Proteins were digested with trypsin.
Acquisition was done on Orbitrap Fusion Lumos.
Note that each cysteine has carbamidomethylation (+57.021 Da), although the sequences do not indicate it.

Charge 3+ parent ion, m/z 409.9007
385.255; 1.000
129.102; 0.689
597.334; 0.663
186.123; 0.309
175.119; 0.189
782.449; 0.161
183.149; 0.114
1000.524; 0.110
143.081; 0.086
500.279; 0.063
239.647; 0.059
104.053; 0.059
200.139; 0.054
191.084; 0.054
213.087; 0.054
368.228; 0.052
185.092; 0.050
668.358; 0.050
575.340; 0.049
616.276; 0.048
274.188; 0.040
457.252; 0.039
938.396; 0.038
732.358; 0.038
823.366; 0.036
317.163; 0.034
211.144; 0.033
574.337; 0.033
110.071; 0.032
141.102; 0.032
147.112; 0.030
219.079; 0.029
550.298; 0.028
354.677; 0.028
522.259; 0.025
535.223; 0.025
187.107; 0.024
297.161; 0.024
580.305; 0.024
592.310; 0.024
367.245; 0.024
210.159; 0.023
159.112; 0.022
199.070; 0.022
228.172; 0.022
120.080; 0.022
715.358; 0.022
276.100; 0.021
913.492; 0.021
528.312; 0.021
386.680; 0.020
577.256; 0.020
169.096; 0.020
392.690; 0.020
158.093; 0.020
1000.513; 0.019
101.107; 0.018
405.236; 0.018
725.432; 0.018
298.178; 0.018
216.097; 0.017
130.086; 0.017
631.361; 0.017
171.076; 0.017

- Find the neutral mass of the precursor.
  Using (m/z − 1.00728) × 3, the mass is 1226.680 Da.

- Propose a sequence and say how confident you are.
  KVSMGKPDPLR
Posterior probability: 99%
Alternative assignments: none found

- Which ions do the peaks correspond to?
    101.107 a(1)
  104.053 imm(M)
  158.093 y(1)-NH3
  159.112 internal-VS-CO
  169.096 internal-VS-H2O
  175.119 y(1)
  185.092 internal-PD-CO
  186.123 internal-GK
  187.107 internal-VS
  191.084 internal-SM-CO
  210.159 b(2)-H2O
  211.144 b(2)-NH3
  213.087 internal-PD
  219.079 internal-SM
  228.172 b(2)
  276.100 internal-SMG
  298.178 b(3)-NH3
  317.163 internal-MGK
  367.245 y(3)-H2O
  368.228 y(3)-NH3
  385.255 y(3)
  457.252 y(8)++
  500.279 y(4)
  550.298 y(10)++
  580.305 y(5)-NH3
  597.334 y(5)
  631.361 b(6)
  725.432 y(6)
  782.449 y(7)
  913.492 y(8)
  1000.524 y(9)

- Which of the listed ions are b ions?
  b2 and b6.

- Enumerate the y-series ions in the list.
  y1, y3, y4, y5, y6, y7, y8, y9 and y10.